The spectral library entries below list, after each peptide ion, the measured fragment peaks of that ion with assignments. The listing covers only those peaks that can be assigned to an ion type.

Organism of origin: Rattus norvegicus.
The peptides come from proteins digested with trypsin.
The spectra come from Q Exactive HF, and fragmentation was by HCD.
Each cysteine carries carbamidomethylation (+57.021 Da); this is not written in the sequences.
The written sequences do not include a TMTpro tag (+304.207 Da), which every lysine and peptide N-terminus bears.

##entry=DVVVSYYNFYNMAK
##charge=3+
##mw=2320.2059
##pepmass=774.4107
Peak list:
120.0811  25 <imm. F>
136.0759  100 <imm. Y>
234.1239  7 <internal NF-28>
262.1188  4 <internal NF>
278.1136  14 <internal YN>
305.2144  12 <intact tag>
420.2415  25 <b1>
425.1821  5 <internal YNF>
451.3202  35 <y1>
491.3152  5 <a2>
519.3104  39 <b2>
522.3576  32 <y2>
590.3838  5 <a3>
618.3787  55 <b3>
653.3983  11 <y3>
717.4473  25 <b4>
767.4415  9 <y4>
786.4687  36 <b5-18>
804.4796  21 <b5>
930.5032  4 <y5>
949.5321  11 <b6-18>
967.5426  7 <b6>
//
Confidence in the match: 0.99

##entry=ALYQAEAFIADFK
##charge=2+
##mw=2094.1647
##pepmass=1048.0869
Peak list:
120.0810  34 <imm. F>
136.0758  39 <imm. Y>
305.2140  65 <intact tag>
348.2565  18 <a1>
376.2512  100 <b1>
451.3194  52 <y1>
461.3410  14 <a2>
489.3351  66 <b2>
598.3882  49 <y2>
652.3979  31 <b3>
713.4142  15 <y3>
780.4574  35 <b4>
784.4510  14 <y4>
851.4948  16 <b5>
980.5347  20 <b6>
1051.5715  18 <b7>
//
Confidence in the match: 0.99

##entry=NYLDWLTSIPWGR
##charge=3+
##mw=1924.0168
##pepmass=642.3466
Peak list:
136.0757  15 <imm. Y>
158.0923  4 <y1-17>
159.0917  100 <imm. W>
175.1189  15 <y1>
232.1402  5 <y2>
256.1442  16 <internal PW-28>
258.1396  4 <y4(2+)>
284.1391  17 <internal PW>
305.2140  7 <intact tag>
341.1604  5 <internal PWG>
401.1928  6 <y3-17>
418.2192  6 <y3>
419.2569  31 <b1>
498.2458  19 <y4-17>
515.2724  50 <y4>
554.3255  13 <a2>
582.3205  38 <b2>
628.3561  7 <y5>
695.4044  13 <b3>
715.3882  17 <y6>
810.4312  74 <b4>
816.4359  29 <y7>
929.5196  5 <y8>
968.5165  4 <a5>
996.5107  7 <b5>
//
Confidence in the match: 0.99

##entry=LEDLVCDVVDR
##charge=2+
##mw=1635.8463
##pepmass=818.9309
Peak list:
158.0925  12 <y1-17>
175.1190  100 <y1>
273.1192  14 <y2-17>
276.0649  15 <internal CD>
290.1458  6 <y2>
305.2143  19 <intact tag>
358.1608  6 <internal EDL>
372.1879  4 <y3-17>
375.1332  18 <internal VCD>
389.2142  7 <y3>
390.3034  13 <a1>
418.2983  19 <b1>
488.2173  6 <internal DLVC>
488.2827  76 <y4>
547.3415  8 <b2>
603.3097  7 <y5>
662.3681  39 <b3>
763.3412  5 <y6>
775.4525  27 <b4>
862.4089  5 <y7>
874.5204  12 <b5>
975.4930  43 <y8>
1090.5195  9 <y9>
1149.5784  11 <b7>
1219.5619  7 <y10>
//
Confidence in the match: 0.99

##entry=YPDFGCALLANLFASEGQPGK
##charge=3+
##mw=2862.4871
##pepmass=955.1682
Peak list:
120.0810  46 <imm. F>
186.0872  9 <internal AN>
228.1341  6 <internal NL>
299.1712  9 <internal LAN>
305.2141  15 <intact tag>
440.2824  10 <a1>
451.3195  42 <y1>
468.2773  39 <b1>
508.3413  15 <y2>
605.3938  100 <y3>
680.3569  31 <b3>
790.4737  8 <y5>
827.4245  8 <b4>
884.4460  13 <b5>
1044.4769  9 <b6>
1115.5140  23 <b7>
1228.5980  12 <b8>
//
Confidence in the match: 0.99